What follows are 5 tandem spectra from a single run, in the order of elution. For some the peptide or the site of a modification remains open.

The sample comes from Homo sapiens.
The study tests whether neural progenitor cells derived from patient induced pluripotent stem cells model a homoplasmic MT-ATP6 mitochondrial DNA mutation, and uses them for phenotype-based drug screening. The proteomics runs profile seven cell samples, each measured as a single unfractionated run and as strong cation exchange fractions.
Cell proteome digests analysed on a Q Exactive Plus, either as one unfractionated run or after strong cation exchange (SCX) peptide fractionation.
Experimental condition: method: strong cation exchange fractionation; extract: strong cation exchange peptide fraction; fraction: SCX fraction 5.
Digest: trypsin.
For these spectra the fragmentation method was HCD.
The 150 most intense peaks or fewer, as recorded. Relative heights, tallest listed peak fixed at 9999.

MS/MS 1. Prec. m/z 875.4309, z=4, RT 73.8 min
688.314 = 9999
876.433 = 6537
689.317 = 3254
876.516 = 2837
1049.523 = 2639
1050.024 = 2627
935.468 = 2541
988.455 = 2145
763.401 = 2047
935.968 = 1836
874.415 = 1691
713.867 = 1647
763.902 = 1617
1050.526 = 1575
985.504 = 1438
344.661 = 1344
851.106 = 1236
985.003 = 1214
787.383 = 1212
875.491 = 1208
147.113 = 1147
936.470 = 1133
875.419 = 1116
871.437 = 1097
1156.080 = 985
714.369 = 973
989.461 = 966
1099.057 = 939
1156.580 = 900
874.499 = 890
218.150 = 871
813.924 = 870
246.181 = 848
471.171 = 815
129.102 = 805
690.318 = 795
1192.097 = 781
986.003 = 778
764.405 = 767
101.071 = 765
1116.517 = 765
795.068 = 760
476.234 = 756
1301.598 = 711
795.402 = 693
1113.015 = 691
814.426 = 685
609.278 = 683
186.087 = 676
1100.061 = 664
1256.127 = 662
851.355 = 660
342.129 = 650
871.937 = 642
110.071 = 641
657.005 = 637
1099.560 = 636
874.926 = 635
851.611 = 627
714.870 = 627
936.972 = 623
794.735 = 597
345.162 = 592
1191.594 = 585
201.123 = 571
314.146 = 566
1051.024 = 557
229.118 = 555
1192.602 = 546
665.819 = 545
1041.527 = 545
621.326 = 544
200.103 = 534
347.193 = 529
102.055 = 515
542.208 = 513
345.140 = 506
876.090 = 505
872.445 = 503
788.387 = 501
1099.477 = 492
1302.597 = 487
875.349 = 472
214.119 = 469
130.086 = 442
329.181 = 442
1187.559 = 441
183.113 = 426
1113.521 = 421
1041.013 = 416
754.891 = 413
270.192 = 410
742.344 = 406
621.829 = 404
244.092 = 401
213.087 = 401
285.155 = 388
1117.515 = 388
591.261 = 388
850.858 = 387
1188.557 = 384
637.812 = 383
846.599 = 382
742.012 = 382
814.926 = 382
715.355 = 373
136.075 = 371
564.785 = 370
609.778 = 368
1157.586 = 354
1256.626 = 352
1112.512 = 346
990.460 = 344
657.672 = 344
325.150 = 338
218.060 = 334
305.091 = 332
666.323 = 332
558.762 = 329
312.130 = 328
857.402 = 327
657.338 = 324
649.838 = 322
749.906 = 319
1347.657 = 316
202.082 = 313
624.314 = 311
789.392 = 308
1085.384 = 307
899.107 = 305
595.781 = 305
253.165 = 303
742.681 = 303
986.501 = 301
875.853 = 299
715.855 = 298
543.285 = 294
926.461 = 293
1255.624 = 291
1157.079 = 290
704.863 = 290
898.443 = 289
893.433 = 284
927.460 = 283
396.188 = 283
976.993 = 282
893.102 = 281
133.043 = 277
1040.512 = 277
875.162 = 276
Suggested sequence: LRQKQEEESLGQVTDQVEVNAQNSVPDEEAK selected as M+1 (prob. 90%)
Molecular formula: C144H237N43O58; Calculated mass: 3496.6918 Da; Protein's organism: Homo sapiens
Peak annotations:
imm. Q: 101.07
imm. E: 102.06
y1-18: 129.10
y1-17: 130.09
y1: 147.11
int GQ: 186.09
int AQ: 200.10
y2-17: 201.12
int NS: 202.08
int PD: 213.09
int VN: 214.12
y2: 218.15
int VE: 229.12
int DQ: 244.09
b2-17: 253.17
b2: 270.19
int GQV: 285.16
int NAQ: 314.15
y3-18: 329.18
int PDE: 342.13
y6^2: 344.66
int TDQ: 345.14
y6^2 isotope: 345.16
y3: 347.19
int PDEE: 471.17
y4: 476.23
int PDEEA: 542.21
y10^2: 558.76
b9^2: 564.79
y5: 591.26
b10^2: 621.33
b10^2 isotope: 621.83
b11^2: 649.84
b17^3: 657.01
b17^3 isotope: 657.34
b17^3 2nd isotope: 657.67
y6: 688.31
y6 isotope: 689.32
y6 2nd isotope: 690.32
b12-18^2: 704.86
b12^2: 713.87
b12^2 isotope: 714.37
b12^2 2nd isotope: 714.87
b13-17^2: 754.89
b13^2: 763.40
b13^2 isotope: 763.90
b13^2 2nd isotope: 764.41
y7: 787.38
y7 isotope: 788.39
y7 2nd isotope: 789.39
b21^3: 794.74
b21^3 isotope: 795.07
b21^3 2nd isotope: 795.40
b14^2: 813.92
b14^2 isotope: 814.43
b14^2 2nd isotope: 814.93
b15^2: 871.44
b15^2 isotope: 871.94
b15^2 2nd isotope: 872.45
b16-18^2: 926.46
b16^2: 935.47
b16^2 isotope: 935.97
b16^2 2nd isotope: 936.47
b16^2 3rd isotope: 936.97
b17^2: 985.00
b17^2 isotope: 985.50
b17^2 2nd isotope: 986.00
b17^2 3rd isotope: 986.50
y9: 988.46
y9 isotope: 989.46
y9 2nd isotope: 990.46
b18-18^2: 1040.51
b18-17^2: 1041.01
b8: 1041.53
b18^2: 1049.52
b18^2 isotope: 1050.02
b18^2 2nd isotope: 1050.53
b18^2 3rd isotope: 1051.02
b19^2: 1099.06
b19^2 isotope: 1099.56
b19^2 2nd isotope: 1100.06
y10: 1116.52
y10 isotope: 1117.52
b20^2: 1156.08
b20^2 isotope: 1156.58
b20^2 2nd isotope: 1157.08
b20^2 3rd isotope: 1157.59
y11: 1187.56
y11 isotope: 1188.56
b21^2: 1191.59
b21^2 isotope: 1192.10
b21^2 2nd isotope: 1192.60
b22^2: 1255.62
b22^2 isotope: 1256.13
b22^2 2nd isotope: 1256.63
y12: 1301.60
y12 isotope: 1302.60
b24-17^2: 1347.66

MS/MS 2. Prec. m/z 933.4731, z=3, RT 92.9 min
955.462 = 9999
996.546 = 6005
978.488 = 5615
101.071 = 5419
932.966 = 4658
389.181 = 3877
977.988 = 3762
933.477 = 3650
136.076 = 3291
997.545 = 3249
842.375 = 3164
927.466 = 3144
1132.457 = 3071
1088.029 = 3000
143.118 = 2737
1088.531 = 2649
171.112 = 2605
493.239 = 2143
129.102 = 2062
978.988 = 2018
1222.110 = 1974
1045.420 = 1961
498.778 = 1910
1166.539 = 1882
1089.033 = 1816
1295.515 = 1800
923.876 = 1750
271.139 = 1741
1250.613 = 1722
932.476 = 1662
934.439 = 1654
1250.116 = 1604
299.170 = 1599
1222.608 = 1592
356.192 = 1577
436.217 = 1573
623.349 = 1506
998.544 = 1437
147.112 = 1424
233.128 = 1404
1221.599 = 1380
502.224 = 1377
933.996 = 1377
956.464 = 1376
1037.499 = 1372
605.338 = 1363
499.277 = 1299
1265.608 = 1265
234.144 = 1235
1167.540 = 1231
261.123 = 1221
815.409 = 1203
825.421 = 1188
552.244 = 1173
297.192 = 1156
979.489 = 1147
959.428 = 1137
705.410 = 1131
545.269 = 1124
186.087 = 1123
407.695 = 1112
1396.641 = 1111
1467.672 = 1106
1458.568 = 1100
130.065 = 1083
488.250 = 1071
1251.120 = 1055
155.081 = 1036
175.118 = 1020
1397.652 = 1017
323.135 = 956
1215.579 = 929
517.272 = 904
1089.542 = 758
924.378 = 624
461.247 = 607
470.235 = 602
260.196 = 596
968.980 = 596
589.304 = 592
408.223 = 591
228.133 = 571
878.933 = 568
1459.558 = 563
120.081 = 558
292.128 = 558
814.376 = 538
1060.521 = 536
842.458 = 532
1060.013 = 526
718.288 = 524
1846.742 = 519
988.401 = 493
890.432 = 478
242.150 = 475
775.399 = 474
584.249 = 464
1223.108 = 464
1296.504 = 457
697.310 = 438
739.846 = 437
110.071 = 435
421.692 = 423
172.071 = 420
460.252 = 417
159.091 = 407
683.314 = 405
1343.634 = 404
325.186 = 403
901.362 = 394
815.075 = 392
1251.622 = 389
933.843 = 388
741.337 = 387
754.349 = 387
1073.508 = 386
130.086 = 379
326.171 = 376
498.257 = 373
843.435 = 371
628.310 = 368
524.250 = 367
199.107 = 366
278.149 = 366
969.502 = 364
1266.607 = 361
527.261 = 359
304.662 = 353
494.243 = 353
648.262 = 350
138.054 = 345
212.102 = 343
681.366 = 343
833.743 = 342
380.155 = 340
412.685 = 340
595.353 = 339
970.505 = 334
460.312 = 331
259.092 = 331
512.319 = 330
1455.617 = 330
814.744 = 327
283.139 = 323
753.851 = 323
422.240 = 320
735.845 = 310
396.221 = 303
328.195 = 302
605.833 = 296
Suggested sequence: GLQGPGLGYPTSSTEDLQPGHSSASLIK selected as M+1 (prob. 90%)
Molecular formula: C121H193N33O43; Calculated mass: 2796.3930 Da; Protein's organism: Homo sapiens
Peak annotations:
imm. Q: 101.07
imm. H: 110.07
y1-18: 129.10
y1-17: 130.09
imm. Y: 136.08
a2: 143.12
y1: 147.11
b2: 171.11
int GPG: 212.10
int GLG: 228.13
y2: 260.20
int QGP: 283.14
b3: 299.17
int GPGL: 325.19
a4: 328.20
b4: 356.19
int LQGP: 396.22
b5-17: 436.22
y4: 460.31
int PGLGY: 488.25
b6-17: 493.24
b6-17 isotope: 494.24
y10^2: 498.78
y10^2 isotope: 499.28
a7: 595.35
b7-18: 605.34
b7: 623.35
y7: 705.41
b9-18: 825.42
y25^3: 833.74
b9: 843.44
y17^2: 878.93
p-17^3: 927.47
y19-18^2: 968.98
y19^2: 977.99
y19^2 isotope: 978.49
y19^2 2nd isotope: 978.99
y19^2 3rd isotope: 979.49
y10: 996.55
y10 isotope: 997.55
y10 2nd isotope: 998.54
y21^2: 1088.03
y21^2 isotope: 1088.53
y21^2 2nd isotope: 1089.03
y21^2 3rd isotope: 1089.54
y24^2: 1221.60
y24^2 isotope: 1222.11
y24^2 2nd isotope: 1222.61
y24^2 3rd isotope: 1223.11
y25^2: 1250.12
y25^2 isotope: 1250.61
y25^2 2nd isotope: 1251.12
y25^2 3rd isotope: 1251.62

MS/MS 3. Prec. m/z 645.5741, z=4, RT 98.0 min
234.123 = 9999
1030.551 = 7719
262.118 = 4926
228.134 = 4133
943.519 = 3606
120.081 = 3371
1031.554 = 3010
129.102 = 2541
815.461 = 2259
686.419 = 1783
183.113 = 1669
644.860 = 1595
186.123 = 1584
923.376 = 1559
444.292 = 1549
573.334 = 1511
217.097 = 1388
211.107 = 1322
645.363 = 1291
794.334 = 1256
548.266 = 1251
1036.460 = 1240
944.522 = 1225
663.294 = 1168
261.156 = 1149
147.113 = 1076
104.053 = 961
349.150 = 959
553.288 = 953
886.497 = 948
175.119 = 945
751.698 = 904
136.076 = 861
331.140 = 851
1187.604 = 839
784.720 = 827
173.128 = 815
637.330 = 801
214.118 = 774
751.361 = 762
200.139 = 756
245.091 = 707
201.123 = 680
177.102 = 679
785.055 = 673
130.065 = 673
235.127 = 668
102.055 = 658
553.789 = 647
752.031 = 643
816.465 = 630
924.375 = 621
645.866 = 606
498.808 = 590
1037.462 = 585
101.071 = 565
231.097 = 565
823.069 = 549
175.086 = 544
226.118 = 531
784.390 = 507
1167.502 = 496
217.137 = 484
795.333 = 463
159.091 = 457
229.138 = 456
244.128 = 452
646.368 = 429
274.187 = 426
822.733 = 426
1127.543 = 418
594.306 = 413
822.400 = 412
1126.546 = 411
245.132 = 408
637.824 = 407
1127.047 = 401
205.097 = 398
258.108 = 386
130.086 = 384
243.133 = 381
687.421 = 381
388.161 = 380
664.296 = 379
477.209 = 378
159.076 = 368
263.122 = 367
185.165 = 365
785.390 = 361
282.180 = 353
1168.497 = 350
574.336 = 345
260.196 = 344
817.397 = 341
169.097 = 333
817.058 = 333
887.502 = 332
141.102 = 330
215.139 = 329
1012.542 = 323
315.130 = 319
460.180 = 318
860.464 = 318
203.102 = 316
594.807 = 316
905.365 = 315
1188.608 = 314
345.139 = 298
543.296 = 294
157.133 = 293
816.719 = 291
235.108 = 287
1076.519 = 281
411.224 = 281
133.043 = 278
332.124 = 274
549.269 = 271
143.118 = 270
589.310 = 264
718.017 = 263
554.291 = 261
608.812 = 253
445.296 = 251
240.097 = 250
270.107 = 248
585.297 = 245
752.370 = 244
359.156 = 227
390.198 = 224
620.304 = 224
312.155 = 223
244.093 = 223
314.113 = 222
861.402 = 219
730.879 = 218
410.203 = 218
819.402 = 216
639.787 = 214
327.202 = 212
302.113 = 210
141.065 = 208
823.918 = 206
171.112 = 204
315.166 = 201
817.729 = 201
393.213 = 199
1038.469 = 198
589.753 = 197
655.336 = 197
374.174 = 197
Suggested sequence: LNVTEQEKIDKLMIEMDGTENK selected as M+1 (prob. 90%)
Molecular formula: C108H184N28O40S2; Calculated mass: 2577.2666 Da; Protein's organism: Homo sapiens
Peak annotations:
imm. Q: 101.07
imm. E: 102.06
imm. M: 104.05
y1-18: 129.10
y1-17: 130.09
y1: 147.11
a2: 200.14
b2-17: 211.11
b2: 228.13
b2 isotope: 229.14
y2-17: 244.13
y2: 261.16
int NVT: 315.17
b3: 327.20
int TEN: 345.14
int TEQ: 359.16
int MIE: 374.17
y3: 390.20
b4-17: 411.22
y5: 548.27
y5 isotope: 549.27
y6: 663.29
y6 isotope: 664.30
y19^3: 751.36
y19^3 isotope: 751.70
y19^3 2nd isotope: 752.03
y19^3 3rd isotope: 752.37
y20^3: 784.39
y20^3 isotope: 784.72
y20^3 2nd isotope: 785.06
y20^3 3rd isotope: 785.39
y7: 794.33
y7 isotope: 795.33
y21^3: 822.40
y21^3 isotope: 822.73
y21^3 2nd isotope: 823.07
y8-18: 905.37
y8: 923.38
y8 isotope: 924.38
y9: 1036.46
y9 isotope: 1037.46
y9 2nd isotope: 1038.47
y19^2: 1126.55
y19^2 isotope: 1127.05
y19^2 2nd isotope: 1127.54
y10: 1167.50
y10 isotope: 1168.50

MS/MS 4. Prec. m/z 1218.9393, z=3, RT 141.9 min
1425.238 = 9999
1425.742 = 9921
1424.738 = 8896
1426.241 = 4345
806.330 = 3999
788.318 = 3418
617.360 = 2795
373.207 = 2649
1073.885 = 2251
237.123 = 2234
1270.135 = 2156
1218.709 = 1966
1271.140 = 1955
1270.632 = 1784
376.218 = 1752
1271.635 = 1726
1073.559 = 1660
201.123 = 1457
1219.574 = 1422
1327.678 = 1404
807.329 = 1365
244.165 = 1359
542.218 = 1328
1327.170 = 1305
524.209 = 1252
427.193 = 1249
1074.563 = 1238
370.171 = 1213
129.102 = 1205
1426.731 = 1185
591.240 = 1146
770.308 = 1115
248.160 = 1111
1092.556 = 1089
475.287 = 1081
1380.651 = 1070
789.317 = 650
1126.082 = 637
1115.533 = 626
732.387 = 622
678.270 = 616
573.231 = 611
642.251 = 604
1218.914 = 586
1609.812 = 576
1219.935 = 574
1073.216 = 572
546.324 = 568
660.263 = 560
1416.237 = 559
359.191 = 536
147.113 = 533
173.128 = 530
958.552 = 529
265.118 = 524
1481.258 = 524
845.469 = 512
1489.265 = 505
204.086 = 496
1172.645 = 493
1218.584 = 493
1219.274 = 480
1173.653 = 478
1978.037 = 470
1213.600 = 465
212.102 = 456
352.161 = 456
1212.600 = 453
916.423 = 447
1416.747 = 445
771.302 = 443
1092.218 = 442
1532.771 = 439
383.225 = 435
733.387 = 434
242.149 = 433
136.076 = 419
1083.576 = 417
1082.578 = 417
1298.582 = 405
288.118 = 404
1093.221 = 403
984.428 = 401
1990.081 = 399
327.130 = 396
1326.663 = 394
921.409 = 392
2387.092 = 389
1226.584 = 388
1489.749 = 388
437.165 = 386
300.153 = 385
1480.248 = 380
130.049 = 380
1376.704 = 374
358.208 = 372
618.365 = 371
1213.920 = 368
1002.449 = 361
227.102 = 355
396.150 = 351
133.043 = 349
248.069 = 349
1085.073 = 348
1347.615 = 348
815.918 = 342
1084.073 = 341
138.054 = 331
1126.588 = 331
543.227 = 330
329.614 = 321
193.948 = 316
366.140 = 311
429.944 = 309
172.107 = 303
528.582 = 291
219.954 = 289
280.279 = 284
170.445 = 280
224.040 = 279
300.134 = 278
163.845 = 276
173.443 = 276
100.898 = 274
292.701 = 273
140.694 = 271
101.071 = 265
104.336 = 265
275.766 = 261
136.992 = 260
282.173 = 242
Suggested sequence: TYDGPGSQPVIC(cam)QSSVYGTLENKVDILDAAVQTK selected as M+1 (prob. 90%)
Molecular formula: C158H253N41O56S; Calculated mass: 3652.7931 Da; Protein's organism: Homo sapiens
Peak annotations:
imm. Q: 101.07
y1-18: 129.10
imm. C(cam): 133.04
imm. Y: 136.08
y1: 147.11
int GPG: 212.10
a2: 237.12
int AAV: 242.15
y2: 248.16
b2: 265.12
int LDA: 300.15
int DGPG: 327.13
y3-18: 358.21
y3-17: 359.19
int PGSQ: 370.17
y3: 376.22
b4: 437.17
y4: 475.29
y5: 546.32
b6-18: 573.23
b6: 591.24
y6: 617.36
y6 isotope: 618.37
b7-18: 660.26
b7: 678.27
y7: 732.39
y7 isotope: 733.39
b8-18: 788.32
b8-18 isotope: 789.32
b8: 806.33
b8 isotope: 807.33
y8: 845.47
y9: 958.55
b10: 1002.45
y20^2: 1082.58
y31^3: 1092.22
y31^3 isotope: 1092.56
b11: 1115.53
y21^2: 1126.08
y21^2 isotope: 1126.59
y11: 1172.65
y11 isotope: 1173.65
p-18^3: 1212.60
y23^2: 1270.14
y23^2 isotope: 1270.63
y23^2 2nd isotope: 1271.14
y23^2 3rd isotope: 1271.64
y26-17^2: 1416.24
y26-17^2 isotope: 1416.75
y26^2: 1424.74
y26^2 isotope: 1425.24
y26^2 2nd isotope: 1425.74
y26^2 3rd isotope: 1426.24
y27-17^2: 1480.25
y18: 1978.04

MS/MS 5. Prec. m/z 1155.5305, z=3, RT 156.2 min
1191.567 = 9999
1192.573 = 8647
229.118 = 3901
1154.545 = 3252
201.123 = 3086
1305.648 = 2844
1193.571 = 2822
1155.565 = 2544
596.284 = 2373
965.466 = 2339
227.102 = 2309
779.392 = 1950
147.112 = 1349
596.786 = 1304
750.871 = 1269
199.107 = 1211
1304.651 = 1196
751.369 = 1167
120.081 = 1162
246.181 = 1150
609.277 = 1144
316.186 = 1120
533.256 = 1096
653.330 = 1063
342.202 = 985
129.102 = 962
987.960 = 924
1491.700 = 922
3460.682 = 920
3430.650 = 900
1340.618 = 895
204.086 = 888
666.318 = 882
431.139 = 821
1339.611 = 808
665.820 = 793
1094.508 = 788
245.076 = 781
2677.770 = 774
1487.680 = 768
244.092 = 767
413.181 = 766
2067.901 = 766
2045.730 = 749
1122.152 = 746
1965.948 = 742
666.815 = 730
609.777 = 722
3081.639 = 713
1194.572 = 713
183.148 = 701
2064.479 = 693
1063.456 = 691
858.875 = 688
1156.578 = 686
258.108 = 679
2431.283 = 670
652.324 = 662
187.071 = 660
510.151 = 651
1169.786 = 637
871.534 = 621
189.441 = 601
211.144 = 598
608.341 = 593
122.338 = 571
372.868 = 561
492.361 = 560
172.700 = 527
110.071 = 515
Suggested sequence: DLIDNSFNRYTFNEDEGELPEWFVQEEK selected as M+1 (prob. 50%) or DLIDN(deam)SFNRYTFNEDEGELPEWFVQEEK (prob. 20%) or DLIDNSFN(deam)RYTFNEDEGELPEWFVQEEK (prob. 15%)
Protein's organism: Homo sapiens
Peak annotations for the first candidate:
imm. F: 120.08
y1-18: 129.10
y1: 147.11
int LP-28: 183.15
int EG: 187.07
int PE-28: 199.11
a2: 201.12
int LP: 211.14
int PE: 227.10
b2: 229.12
int NE: 244.09
int ED: 245.08
int QE: 258.11
b3: 342.20
int PEW: 413.18
int EDEG: 431.14
y4: 533.26
y9^2: 596.28
y9^2 isotope: 596.79
y6: 779.39
y7: 965.47
y8: 1094.51
y9: 1191.57
y9 isotope: 1192.57
y9 2nd isotope: 1193.57
y9 3rd isotope: 1194.57
y10: 1304.65
y10 isotope: 1305.65